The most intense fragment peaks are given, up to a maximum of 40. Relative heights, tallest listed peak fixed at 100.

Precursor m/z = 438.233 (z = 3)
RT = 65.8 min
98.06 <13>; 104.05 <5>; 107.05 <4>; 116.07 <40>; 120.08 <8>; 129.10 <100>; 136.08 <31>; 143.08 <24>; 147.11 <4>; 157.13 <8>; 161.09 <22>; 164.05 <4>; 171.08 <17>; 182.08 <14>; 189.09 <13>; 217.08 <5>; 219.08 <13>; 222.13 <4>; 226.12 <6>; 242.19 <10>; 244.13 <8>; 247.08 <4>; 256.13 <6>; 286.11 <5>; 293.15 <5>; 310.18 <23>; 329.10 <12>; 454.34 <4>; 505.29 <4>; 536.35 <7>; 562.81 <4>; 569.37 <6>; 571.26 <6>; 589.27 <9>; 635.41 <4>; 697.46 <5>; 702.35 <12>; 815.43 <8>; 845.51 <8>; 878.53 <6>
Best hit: STDMDKVLLKY
Est. probability: 99%
Mods: none
Calculated monoisotopic mass: 1311.6744 Da
Explained intensity: 33%
Neutral mass: 1311.677 Da
Annotation:
98.06 <13> n/a; 104.05 <5> M immonium; 107.05 <4> n/a; 116.07 <40> n/a; 120.08 <8> n/a; 129.10 <100> n/a; 136.08 <31> Y immonium; 143.08 <24> n/a; 147.11 <4> n/a; 157.13 <8> n/a; 161.09 <22> a2; 164.05 <4> n/a; 171.08 <17> b2-H2O; 182.08 <14> y1; 189.09 <13> b2; 217.08 <5> n/a; 219.08 <13> n/a; 222.13 <4> n/a; 226.12 <6> n/a; 242.19 <10> n/a; 244.13 <8> n/a; 247.08 <4> n/a; 256.13 <6> n/a; 286.11 <5> b3-H2O; 293.15 <5> y2-NH3; 310.18 <23> y2; 329.10 <12> n/a; 454.34 <4> int(KVLL); 505.29 <4> y8²⁺; 536.35 <7> y4; 562.81 <4> y9²⁺; 569.37 <6> n/a; 571.26 <6> n/a; 589.27 <9> n/a; 635.41 <4> y5; 697.46 <5> n/a; 702.35 <12> n/a; 815.43 <8> n/a; 845.51 <8> n/a; 878.53 <6> y7

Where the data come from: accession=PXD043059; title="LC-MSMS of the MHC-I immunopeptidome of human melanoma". The sample was prepared from Homo sapiens. Sample details: extract: MHC class I immunoprecipitated peptides. These are peptides measured without any protease digest. The instrument was orbitrap.